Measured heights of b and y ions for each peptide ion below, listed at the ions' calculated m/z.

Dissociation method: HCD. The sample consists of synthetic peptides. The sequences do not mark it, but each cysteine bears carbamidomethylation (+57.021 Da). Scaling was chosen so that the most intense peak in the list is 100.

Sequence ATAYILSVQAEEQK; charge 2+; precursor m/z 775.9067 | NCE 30
picco 147.113 int. 5 y1, picco 173.092 int. 5 b2, picco 244.129 int. 11 b3, picco 275.171 int. 7 y2, picco 404.214 int. 10 y3
picco 407.193 int. 30 b4, picco 520.277 int. 17 b5, picco 533.257 int. 11 y4, picco 604.294 int. 17 y5, picco 633.361 int. 4 b6
picco 720.393 int. 2 b7, picco 732.352 int. 22 y6, picco 831.421 int. 25 y7, picco 918.453 int. 84 y8, picco 1031.537 int. 100 y9
picco 1144.621 int. 40 y10, picco 1307.684 int. 10 y11, picco 1378.721 int. 6 y12

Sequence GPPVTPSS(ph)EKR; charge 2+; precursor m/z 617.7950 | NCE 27
picco 155.081 int. 49 b2, picco 175.119 int. 11 y1, picco 252.134 int. 21 b3, picco 303.214 int. 12 y2, picco 351.203 int. 18 b4
picco 452.250 int. 48 b5, picco 540.758 int. 42 y9^2, picco 589.284 int. 13 y10^2, picco 783.340 int. 44 y6, picco 884.387 int. 42 y7
picco 932.376 int. 3 b9, picco 1060.471 int. 4 b10, picco 1080.509 int. 100 y9

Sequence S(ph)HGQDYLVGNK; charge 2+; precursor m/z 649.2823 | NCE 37
picco 147.113 int. 46 y1, picco 261.156 int. 31 y2, picco 305.065 int. 28 b2, picco 318.177 int. 100 y3, picco 417.246 int. 44 y4
picco 605.172 int. 8 b5, picco 693.393 int. 13 y6, picco 768.235 int. 11 b6, picco 808.420 int. 11 y7, picco 993.500 int. 26 y9

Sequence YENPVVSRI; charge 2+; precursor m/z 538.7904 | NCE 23
picco 132.102 int. 1 y1, picco 288.203 int. 2 y2, picco 293.113 int. 64 b2, picco 335.716 int. 13 y6^2, picco 375.235 int. 15 y3
picco 392.737 int. 53 y7^2, picco 407.156 int. 46 b3, picco 457.259 int. 1 y8^2, picco 473.243 int. 10 b8^2, picco 474.303 int. 12 y4
picco 504.209 int. 2 b4, picco 573.372 int. 9 y5, picco 603.277 int. 5 b5, picco 670.425 int. 100 y6, picco 702.346 int. 5 b6
picco 784.468 int. 76 y7, picco 913.510 int. 8 y8

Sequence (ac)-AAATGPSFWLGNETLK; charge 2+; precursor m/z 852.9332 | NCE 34
picco 147.113 int. 21 y1, picco 185.092 int. 100 b2, picco 256.129 int. 70 b3, picco 260.197 int. 7 y2, picco 357.177 int. 21 b4
picco 361.245 int. 13 y3, picco 414.198 int. 8 b5, picco 490.287 int. 4 y4, picco 511.251 int. 1 b6, picco 604.330 int. 9 y5
picco 646.338 int. 13 y11^2, picco 661.352 int. 61 y6, picco 774.436 int. 44 y7, picco 931.431 int. 5 b9, picco 960.515 int. 47 y8
picco 1107.583 int. 18 y9, picco 1194.615 int. 11 y10, picco 1291.668 int. 40 y11, picco 1348.690 int. 36 y12, picco 1449.737 int. 12 y13